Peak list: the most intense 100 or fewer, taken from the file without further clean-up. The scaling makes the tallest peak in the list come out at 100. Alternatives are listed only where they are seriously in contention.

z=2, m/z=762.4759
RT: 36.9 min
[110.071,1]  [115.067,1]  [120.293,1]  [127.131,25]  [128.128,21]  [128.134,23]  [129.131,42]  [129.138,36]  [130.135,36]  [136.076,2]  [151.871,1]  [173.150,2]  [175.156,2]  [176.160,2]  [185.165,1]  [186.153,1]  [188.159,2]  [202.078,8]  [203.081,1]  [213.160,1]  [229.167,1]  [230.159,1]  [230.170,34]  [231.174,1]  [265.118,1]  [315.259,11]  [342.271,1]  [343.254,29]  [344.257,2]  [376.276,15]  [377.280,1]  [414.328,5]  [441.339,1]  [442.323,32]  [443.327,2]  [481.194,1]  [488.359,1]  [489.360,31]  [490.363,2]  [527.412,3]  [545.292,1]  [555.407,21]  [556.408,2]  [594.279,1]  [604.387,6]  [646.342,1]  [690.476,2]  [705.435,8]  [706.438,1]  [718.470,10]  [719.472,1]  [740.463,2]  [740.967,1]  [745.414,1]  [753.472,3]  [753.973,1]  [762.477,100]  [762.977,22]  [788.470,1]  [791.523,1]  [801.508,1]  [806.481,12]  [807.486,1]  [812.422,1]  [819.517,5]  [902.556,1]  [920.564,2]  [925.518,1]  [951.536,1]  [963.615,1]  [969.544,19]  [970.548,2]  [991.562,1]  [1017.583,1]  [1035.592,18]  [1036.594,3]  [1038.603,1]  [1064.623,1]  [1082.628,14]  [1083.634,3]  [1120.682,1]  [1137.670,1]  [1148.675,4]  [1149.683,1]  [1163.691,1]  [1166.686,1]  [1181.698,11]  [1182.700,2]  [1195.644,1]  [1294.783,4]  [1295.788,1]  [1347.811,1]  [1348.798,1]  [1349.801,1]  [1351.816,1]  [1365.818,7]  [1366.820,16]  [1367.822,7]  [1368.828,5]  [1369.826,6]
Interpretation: [+229.1629]-LVIYTTDIK[+229.1629]
Conf.: 99%
Alternatives: none
Modifications: a TMT 6/10/11-plex tag on the N-terminus and a TMT 6/10/11-plex tag on K9 | Chemical formula: C66[13C]8H124N12[15N]2O19 | Theoretical neutral mass: 1522.9376 Da | Matched intensity: 88% | Cleavages seen: 8 of 8 | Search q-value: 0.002 | Protein match: RidA family protein (EU348_05890, A0A411DK49) | Residues: 100-108 | Neutral mass: 1522.937 Da | Order taken from the database: none
Assignments: 127.13 is reporter; 128.13 is reporter; 128.13 is reporter; 129.13 is reporter; 129.14 is reporter; 130.14 is reporter; 136.08 is imm. Y; 185.17 is VI-CO internal; 213.16 is VI internal; 230.17 is intact tag; 231.17 is intact tag isotope; 265.12 is YT internal; 315.26 is a1+; 343.25 is b1+; 344.26 is b1+ isotope; 376.28 is y1+; 377.28 is y1+ isotope; 414.33 is a2+; 442.32 is b2+; 443.33 is b2+ isotope; 481.19 is YTTD internal; 489.36 is y2+; 490.36 is y2+ isotope; 527.41 is a3+; 555.41 is b3+; 556.41 is b3+ isotope; 604.39 is y3+; 690.48 is a4+; 705.44 is y4+; 706.44 is y4+ isotope; 718.47 is b4+; 719.47 is b4+ isotope; 753.47 is prec-H2O++; 753.97 is prec-H2O++ isotope; 762.48 is prec++; 762.98 is prec++ isotope; 788.47 is y5-H2O+; 791.52 is a5+; 801.51 is b5-H2O+; 806.48 is y5+; 807.49 is y5+ isotope; 819.52 is b5+; 902.56 is b6-H2O+; 920.56 is b6+; 951.54 is y6-H2O+; 969.54 is y6+; 970.55 is y6+ isotope; 1017.58 is b7-H2O+; 1035.59 is b7+; 1036.59 is b7+ isotope; 1064.62 is y7-H2O+; 1082.63 is y7+; 1083.63 is y7+ isotope; 1120.68 is a8+; 1148.68 is b8+; 1149.68 is b8+ isotope; 1163.69 is y8-H2O+; 1181.70 is y8+; 1182.70 is y8+ isotope

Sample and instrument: The sample was prepared from Chryseobacterium sp. P567. Experimental condition: strain: WX1; material: cells; time: 24 h; medium: doxycycline degradation medium. Digestion protease: trypsin. Spectra from Orbitrap Exploris 480, fragmentation method HCD.